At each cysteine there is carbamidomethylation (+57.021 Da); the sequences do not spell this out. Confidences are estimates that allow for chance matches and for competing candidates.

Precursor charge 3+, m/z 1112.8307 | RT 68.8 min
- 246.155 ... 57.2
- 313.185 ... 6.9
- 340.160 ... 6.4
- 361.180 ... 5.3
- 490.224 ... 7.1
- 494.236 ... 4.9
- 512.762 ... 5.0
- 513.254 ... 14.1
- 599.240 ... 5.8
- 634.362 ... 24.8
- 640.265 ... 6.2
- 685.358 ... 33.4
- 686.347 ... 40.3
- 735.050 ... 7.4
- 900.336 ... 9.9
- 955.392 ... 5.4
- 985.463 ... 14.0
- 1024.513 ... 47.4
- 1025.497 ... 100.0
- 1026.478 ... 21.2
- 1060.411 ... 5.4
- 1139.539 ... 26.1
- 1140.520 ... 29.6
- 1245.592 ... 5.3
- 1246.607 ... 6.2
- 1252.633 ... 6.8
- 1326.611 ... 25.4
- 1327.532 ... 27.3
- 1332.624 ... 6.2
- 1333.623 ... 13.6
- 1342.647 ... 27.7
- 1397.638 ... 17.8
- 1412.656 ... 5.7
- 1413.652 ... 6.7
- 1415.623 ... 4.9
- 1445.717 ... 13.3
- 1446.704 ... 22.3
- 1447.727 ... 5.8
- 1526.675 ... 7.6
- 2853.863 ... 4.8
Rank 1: ALGALVDNCAPGLCPDWEAWDPNQPVEN[Deamidated]AR (confidence 90%)
Modifications: deamidation on N28 | Chemical formula: C144H214N40O48S2 | Calculated mass: 3335.4976 Da | Error: -8.2 ppm | Source protein: Filamin-C (FLNC, Q14315) | Position in protein: 190-219 | Observed mass: 3335.470 Da
Interpreted peaks:
ion	m/z
y2	246.16
b4	313.19
internal PNQ	340.16
y3	361.18
y4	490.22
y9^2+	513.25
internal PDWEA	599.24
y6	686.35
b10	985.46
y9	1025.50
b12	1139.54
y10	1140.52
b13	1252.63
y11	1326.61
y12	1397.64
b14	1412.66
b14 M+1	1413.65
y13	1526.68

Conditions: The origin of the sample is Homo sapiens. Recorded for this sample: run type: fraction series; material: primary fibroblasts, quiescent; genotype: mixed 1:1: Atg5 knockout and wild type with vector; method: SILAC 13C6 Arg/Lys heavy (wild type) vs light (Atg5-/-), high-pH fractionation, Q Exactive; silac mix: heavy wild type plus vector, light Atg5-/-; fraction: fraction 4. Digestion protease: trypsin. The experiment used HCD for fragmentation.